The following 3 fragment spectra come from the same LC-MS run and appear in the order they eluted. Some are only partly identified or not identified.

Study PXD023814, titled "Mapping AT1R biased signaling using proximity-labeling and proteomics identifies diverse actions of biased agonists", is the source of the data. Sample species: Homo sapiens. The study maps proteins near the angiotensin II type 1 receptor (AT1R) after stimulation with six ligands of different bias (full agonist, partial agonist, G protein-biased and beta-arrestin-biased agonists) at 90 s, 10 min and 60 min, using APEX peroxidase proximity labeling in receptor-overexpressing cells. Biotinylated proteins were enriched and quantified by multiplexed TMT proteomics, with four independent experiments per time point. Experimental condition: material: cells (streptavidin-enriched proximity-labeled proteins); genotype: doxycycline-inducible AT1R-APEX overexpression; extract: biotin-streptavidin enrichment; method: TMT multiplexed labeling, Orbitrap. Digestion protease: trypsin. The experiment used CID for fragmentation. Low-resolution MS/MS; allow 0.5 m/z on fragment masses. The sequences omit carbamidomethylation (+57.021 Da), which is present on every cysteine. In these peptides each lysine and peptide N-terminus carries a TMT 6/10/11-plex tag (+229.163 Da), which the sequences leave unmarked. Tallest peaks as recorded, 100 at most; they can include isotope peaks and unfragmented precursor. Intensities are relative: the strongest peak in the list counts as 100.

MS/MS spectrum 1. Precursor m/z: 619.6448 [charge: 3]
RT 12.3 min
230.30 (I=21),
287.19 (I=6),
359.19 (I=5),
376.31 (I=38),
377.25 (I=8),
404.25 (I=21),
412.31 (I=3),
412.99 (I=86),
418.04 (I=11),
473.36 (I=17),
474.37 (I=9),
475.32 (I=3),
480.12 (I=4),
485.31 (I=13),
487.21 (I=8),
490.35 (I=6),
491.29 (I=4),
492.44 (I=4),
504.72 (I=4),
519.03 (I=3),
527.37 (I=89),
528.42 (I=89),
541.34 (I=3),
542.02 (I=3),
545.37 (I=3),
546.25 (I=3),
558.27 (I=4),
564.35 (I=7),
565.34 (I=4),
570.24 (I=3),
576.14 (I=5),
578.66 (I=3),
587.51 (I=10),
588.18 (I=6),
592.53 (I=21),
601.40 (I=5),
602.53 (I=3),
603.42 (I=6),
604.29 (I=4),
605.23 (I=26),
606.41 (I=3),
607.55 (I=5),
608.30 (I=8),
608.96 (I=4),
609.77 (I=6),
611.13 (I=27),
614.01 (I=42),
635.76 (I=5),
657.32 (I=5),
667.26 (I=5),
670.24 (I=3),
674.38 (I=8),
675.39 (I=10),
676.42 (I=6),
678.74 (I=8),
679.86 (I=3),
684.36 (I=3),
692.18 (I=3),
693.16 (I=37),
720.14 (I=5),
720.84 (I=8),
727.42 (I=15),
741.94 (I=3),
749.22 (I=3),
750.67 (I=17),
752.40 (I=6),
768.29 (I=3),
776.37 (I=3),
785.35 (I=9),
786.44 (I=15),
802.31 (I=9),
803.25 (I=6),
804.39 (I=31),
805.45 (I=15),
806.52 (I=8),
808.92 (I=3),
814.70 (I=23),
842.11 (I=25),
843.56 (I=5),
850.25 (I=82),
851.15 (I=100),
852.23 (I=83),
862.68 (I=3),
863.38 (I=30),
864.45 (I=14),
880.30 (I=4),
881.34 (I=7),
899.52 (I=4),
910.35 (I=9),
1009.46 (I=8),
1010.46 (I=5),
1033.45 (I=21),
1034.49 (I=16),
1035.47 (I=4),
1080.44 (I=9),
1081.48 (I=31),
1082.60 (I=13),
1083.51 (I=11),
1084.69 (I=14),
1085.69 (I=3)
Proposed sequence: GMGTVEGGDQSNPK plus a sodium ion in place of a proton (+21.982 Da), site not determined, high
Protein's organism: Homo sapiens
Matched peaks:
376.31 → y1
473.36 → y2
587.51 → y3
674.38 → y4
802.31 → y5
527.37 → y8++
720.84 → y12++
287.19 → b1
675.39 → b5
804.39 → b6
528.42 → b9++
592.53 → b10++
693.16 → b12++
558.27 → b4-H2O
614.01 → p-H2O+++
377.25 → y1 iso1
803.25 → y5 iso1
805.45 → b6 iso1

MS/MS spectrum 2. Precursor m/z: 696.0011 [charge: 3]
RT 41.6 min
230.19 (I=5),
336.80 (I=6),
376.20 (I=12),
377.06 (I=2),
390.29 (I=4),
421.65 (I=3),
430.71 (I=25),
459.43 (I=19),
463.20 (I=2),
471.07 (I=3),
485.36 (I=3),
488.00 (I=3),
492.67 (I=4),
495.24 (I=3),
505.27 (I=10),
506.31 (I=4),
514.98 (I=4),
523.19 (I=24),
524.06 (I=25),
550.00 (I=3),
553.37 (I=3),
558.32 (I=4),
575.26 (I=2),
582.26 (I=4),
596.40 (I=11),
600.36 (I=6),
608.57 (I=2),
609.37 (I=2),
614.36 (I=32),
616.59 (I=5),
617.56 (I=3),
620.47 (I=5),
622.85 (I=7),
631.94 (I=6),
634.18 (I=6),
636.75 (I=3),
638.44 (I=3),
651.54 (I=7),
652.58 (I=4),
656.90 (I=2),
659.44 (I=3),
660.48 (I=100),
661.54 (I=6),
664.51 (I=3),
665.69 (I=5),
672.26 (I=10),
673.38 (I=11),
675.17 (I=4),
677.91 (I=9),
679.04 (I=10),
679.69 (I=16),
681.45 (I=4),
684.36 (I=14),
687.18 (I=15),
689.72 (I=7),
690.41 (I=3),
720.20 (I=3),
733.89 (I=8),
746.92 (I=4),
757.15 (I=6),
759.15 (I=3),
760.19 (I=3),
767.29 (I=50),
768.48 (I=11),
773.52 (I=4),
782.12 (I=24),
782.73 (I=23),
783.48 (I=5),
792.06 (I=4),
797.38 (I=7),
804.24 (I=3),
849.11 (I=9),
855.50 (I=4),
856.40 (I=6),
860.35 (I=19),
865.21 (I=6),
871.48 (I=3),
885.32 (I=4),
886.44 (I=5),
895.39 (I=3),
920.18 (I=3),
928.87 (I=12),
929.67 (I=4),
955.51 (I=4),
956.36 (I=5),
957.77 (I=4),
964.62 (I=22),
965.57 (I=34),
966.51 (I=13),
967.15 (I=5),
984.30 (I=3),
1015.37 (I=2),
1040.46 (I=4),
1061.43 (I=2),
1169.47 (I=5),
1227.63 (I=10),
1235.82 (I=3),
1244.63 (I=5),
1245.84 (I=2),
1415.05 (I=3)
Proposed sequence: no peptide assigned

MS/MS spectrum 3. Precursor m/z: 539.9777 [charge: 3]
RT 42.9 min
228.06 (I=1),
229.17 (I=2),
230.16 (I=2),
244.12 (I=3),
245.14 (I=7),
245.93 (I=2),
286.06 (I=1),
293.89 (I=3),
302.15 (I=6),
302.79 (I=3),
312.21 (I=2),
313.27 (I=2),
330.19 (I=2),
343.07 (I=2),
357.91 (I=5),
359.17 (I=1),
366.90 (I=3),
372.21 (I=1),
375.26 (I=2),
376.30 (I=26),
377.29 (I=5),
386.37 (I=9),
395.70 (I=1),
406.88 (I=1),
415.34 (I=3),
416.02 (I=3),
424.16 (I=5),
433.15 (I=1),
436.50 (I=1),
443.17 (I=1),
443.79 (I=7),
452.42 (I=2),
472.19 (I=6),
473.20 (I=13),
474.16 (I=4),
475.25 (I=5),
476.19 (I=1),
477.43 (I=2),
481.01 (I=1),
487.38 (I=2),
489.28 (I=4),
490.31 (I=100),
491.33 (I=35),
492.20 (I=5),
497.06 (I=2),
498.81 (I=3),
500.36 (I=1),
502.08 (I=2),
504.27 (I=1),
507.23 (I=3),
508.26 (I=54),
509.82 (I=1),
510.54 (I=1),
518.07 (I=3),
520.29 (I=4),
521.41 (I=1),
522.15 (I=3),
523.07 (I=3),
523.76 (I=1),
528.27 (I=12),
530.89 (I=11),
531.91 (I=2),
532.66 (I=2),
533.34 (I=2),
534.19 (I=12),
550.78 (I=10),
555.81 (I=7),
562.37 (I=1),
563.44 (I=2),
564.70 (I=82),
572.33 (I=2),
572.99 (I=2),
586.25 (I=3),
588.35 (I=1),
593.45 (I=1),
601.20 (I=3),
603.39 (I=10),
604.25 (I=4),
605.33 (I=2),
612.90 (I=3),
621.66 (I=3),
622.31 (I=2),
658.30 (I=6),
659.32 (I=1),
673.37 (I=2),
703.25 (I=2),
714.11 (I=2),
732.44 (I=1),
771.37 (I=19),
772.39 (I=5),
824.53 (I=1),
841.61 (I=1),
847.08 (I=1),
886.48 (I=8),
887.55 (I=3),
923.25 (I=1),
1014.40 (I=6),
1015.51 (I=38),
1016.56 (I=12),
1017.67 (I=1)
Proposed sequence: IEEGLDQ(+0.98)INK, high
Molecular formula: C65[13C]8H122N14[15N]2O24; Calculated monoisotopic mass: 1616.9027 Da; Error: +5.3 ppm; Protein's organism: Homo sapiens
Matched peaks:
376.30 → y1
490.31 → y2
603.39 → y3
302.15 → y3++
424.16 → y5++
658.30 → b4
771.37 → b5
386.37 → b5++
886.48 → b6
443.79 → b6++
1015.51 → b7
508.26 → b7++
564.70 → b8++
473.20 → y2-NH3
555.81 → b8-H2O++
534.19 → p-H2O+++
474.16 → y2-NH3 iso1
491.33 → y2 iso1
604.25 → y3 iso1
659.32 → b4 iso1
772.39 → b5 iso1
887.55 → b6 iso1
1016.56 → b7 iso1